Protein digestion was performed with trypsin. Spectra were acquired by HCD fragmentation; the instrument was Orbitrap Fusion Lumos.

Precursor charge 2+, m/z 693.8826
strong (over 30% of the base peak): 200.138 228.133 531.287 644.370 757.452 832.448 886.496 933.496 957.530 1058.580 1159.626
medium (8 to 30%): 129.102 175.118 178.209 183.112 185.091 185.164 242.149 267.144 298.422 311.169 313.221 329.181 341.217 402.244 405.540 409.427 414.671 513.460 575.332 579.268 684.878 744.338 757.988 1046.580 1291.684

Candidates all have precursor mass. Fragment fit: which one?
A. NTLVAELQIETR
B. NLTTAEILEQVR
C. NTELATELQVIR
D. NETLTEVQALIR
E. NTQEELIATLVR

(B)

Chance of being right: 99%
Peak assignments:
175.118 → y1
402.244 → y3
531.287 → y4
644.370 → y5
757.452 → y6
886.496 → y7
957.530 → y8
1058.580 → y9
1159.626 → y10
228.133 → b2
329.181 → b3
311.169 → b3-H2O
200.138 → a2
684.878 → prec-H2O^2